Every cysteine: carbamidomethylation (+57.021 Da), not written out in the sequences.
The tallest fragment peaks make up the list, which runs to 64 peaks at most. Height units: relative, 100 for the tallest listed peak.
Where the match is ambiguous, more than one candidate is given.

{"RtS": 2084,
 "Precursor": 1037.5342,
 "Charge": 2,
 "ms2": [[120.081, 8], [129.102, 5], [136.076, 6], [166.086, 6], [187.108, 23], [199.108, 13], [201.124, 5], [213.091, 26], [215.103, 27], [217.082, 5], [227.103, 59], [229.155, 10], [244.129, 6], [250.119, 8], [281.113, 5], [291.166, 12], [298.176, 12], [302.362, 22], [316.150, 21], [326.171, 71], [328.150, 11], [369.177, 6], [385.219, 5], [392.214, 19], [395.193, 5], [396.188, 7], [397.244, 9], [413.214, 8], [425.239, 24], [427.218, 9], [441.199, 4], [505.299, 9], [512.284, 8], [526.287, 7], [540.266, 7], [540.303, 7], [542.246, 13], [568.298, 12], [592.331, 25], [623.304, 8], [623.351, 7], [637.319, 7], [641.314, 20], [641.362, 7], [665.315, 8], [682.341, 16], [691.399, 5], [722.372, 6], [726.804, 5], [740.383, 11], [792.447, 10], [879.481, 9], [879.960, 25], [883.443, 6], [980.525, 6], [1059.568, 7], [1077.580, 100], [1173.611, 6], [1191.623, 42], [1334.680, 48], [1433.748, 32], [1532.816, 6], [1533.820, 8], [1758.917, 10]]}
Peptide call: DVTPEVVE(me)NPTSTVSLTGSK
Confidence: 90%
Modifications: methylation on E8 | Formula: C88H148N22O35 | Calculated mass: 2073.0477 Da | Mass error: +2.9 ppm | Explained intensity: 79% | Bond coverage: 15 of 19 | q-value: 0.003 | Observed mass: 2073.054 Da
Labelled peaks: y1-H2O = 129.10; a2 = 187.11; internal TP = 199.11; internal VT = 201.12; b2 = 215.10; internal PE = 227.10; y3 = 291.17; internal VTP = 298.18; b3 = 316.15; internal PEV = 326.17; internal TPE = 328.15; y4 = 392.21; b4-H2O = 395.19; internal PEVV = 425.24; internal VTPE = 427.22; y5 = 505.30; b5 = 542.25; internal PEVVE(me) = 568.30; y6 = 592.33; b6-H2O = 623.30; b6 = 641.31; internal PEVVE(me)N = 682.34; y7 = 691.40; b7-H2O = 722.37; b7 = 740.38; y8 = 792.45; y9 = 879.48; y17 2+ = 879.96; b8 = 883.44; y10 = 980.53; y11-H2O = 1059.57; y11 = 1077.58; y12-H2O = 1173.61; y12 = 1191.62; y13 = 1334.68; y14 = 1433.75; y15 = 1532.82; y15 iso1 = 1533.82; y17 = 1758.92

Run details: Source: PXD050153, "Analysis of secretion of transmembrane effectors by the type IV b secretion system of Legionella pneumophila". The sample derives from Legionella pneumophila. Proteins were subjected to digestion with trypsin. Fragmentation by HCD; spectra measured on Q Exactive.